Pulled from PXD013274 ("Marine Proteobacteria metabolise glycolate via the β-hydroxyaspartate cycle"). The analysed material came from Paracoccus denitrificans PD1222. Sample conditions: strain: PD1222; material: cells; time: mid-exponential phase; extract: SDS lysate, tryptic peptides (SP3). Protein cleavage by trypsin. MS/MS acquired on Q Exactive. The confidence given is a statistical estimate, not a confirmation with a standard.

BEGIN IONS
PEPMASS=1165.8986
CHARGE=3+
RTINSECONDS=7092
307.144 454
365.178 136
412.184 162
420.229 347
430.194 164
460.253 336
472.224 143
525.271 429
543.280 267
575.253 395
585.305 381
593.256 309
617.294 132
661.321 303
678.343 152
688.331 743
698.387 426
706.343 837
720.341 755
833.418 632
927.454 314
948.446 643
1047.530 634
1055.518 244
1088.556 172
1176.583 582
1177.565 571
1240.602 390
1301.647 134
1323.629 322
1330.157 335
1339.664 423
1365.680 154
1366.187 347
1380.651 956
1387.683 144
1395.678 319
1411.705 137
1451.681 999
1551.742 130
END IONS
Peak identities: 307.144 y2 +C[+57.0215]K, 420.229 y3 +L, 720.341 y6 +GNE, 833.418 y7 +L, 948.446 y8 +D, 1047.530 y9 +V, 1323.629 y11 +FE, 1380.651 y12 +G, 1451.681 y13 +A, 1395.678 y25^2, 543.280 b6, 706.343 b7 +Y, 1177.565 b11, 525.271 b6-H2O, 688.331 b7-H2O, 678.343 a7, 472.224 int. PPYN, 585.305 int. PPYNL, 698.387 int. PPYNLI
Top hit: IATEGAYPPYNLINDQGQVAGFEVDLGNELC[+57.0215]K
Estimated probability: 90%
Mods: carbamidomethylation on C31
Chemical formula: C154H235N39O52S
Calculated mass: 3494.6664 Da
Intensity explained: 65%
Cleavages seen: 12 of 31
Source protein: Amino acid ABC transporter substrate-binding protein, PAAT family (Pden_3705, A1B8C8)
Location: 25-56
Protein's organism: Paracoccus denitrificans
Observed mass: 3494.674 Da
Residues whose order the peaks leave open: I1-A6, P8-N11, L12-V19, F22-E23, G27-E29, C31-K32